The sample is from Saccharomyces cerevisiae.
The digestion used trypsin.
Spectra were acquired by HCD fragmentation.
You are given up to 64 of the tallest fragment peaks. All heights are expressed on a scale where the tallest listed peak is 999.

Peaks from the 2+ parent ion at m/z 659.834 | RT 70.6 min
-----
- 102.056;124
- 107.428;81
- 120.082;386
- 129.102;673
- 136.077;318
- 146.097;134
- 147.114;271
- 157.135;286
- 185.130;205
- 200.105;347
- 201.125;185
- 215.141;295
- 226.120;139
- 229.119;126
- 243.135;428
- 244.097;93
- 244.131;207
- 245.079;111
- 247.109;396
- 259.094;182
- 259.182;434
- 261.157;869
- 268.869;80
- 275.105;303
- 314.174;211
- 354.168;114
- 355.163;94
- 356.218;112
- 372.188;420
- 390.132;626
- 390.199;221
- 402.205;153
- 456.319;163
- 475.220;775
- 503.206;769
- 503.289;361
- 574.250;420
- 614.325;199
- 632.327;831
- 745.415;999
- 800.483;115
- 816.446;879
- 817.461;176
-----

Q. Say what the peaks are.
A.
147.114 → y(1)
261.157 → y(2)
390.199 → y(3)
503.289 → y(4)
632.327 → y(5)
745.415 → y(6)
816.446 → y(7)
275.105 → b(2)
390.132 → b(3)
574.250 → b(5)
129.102 → y(1)-H2O
244.131 → y(2)-NH3
372.188 → y(3)-H2O
614.325 → y(5)-H2O
247.109 → a(2)
157.135 → int LA-CO
185.130 → int LA
201.125 → int DL-CO
215.141 → int IE-CO
229.119 → int DL
243.135 → int IE
314.174 → int AIE
356.218 → int IEL
102.056 → Imm-E
136.077 → Imm-Y

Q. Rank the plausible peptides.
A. (-17.03)-QYDLAIELENK (firm, 99%)

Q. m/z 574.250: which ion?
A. The peak at m/z 574.250 belongs to b(5), i.e. the first 5 residues (QYDLA), charge 1+.

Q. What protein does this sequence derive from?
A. Mitochondrial import receptor subunit TOM70 (TOM70, P07213), residues 487 to 497.

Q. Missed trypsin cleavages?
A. None present.

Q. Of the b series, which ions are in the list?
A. b2, b3 and b5.